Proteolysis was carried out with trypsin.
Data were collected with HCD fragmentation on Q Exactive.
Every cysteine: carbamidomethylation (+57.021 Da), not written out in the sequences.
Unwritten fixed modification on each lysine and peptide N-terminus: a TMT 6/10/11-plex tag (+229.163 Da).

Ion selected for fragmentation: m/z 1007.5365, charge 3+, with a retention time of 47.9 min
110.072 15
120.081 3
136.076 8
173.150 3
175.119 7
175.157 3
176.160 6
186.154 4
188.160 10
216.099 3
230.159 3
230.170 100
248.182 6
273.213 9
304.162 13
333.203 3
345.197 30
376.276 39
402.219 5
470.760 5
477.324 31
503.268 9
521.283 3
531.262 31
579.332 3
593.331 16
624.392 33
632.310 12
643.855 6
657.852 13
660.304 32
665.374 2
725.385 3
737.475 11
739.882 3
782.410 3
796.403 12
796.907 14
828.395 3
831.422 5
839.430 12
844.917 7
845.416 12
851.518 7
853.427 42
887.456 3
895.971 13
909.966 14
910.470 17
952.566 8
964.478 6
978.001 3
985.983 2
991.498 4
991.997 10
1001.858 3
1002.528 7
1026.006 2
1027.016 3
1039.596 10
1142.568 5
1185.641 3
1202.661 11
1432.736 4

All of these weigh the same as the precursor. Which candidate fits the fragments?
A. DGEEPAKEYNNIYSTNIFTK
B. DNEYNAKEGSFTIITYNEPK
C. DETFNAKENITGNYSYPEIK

DGEEPAKEYNNIYSTNIFTK, labeled A. b and y ions matched: 21 for A, 3 for B and 2 for C.

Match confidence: 0.99
Ion assignments: 230.170 -> whole tag; 853.427 -> b11++; 376.276 -> y1; 624.392 -> y3; 660.304 -> b4; 531.262 -> b3; 477.324 -> y2; 345.197 -> b1; 910.470 -> b12++ 13C; 593.331 -> b7++; 909.966 -> b12++; 796.907 -> b10++ 13C; 657.852 -> b8++; 845.416 -> b11-NH3++ 13C; 796.403 -> b10++; 632.310 -> a4; 1202.661 -> y8; 737.475 -> y4; 1039.596 -> y7; 503.268 -> a3; 952.566 -> y6; 136.076 -> Y immonium; 844.917 -> b11-NH3++; 851.518 -> y5; 402.219 -> b2; 1142.568 -> b16++; 991.498 -> b13++; 216.099 -> internal TN; 230.159 -> y2-H2O++; 120.081 -> F immonium; 1185.641 -> b7; 828.395 -> b6; 1001.858 -> precursor-NH3+++; 1026.006 -> b14-H2O++